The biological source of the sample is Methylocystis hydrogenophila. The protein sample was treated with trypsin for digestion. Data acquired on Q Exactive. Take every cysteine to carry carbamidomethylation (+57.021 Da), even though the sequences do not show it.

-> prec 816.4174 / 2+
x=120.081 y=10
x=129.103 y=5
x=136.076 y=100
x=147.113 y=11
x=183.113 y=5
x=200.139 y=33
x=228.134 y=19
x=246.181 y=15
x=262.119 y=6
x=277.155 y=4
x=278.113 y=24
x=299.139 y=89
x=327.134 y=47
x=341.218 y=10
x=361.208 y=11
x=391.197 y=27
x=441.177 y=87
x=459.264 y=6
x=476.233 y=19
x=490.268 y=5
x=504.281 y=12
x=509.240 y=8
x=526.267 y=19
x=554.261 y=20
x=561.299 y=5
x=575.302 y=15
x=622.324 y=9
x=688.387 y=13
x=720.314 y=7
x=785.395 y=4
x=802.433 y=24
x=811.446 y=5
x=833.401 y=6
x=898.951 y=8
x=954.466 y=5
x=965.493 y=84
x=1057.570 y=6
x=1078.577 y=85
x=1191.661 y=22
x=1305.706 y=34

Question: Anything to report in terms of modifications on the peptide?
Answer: No modification to report.

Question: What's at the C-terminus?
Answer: K, lysine.

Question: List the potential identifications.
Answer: YYNIIYNLVDDVK [high, 99%]

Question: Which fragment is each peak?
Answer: 129.10 [y1-H2O]; 136.08 [Imm-Y]; 147.11 [y1]; 200.14 [internal NI-CO]; 228.13 [internal NI]; 246.18 [y2]; 277.16 [internal IY]; 278.11 [internal YN]; 299.14 [a2]; 327.13 [b2]; 341.22 [internal NII]; 361.21 [y3]; 391.20 [internal YNI]; 441.18 [b3]; 476.23 [y4]; 490.27 [internal YNLV]; 504.28 [internal YNII]; 526.27 [a4]; 554.26 [b4]; 575.30 [y5]; 688.39 [y6]; 802.43 [y7]; 965.49 [y8]; 1078.58 [y9]; 1191.66 [y10]; 1305.71 [y11]

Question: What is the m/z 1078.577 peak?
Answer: Peak at m/z 1078.577, assigned y9: the last 9 residues (IYNLVDDVK), charge 1+.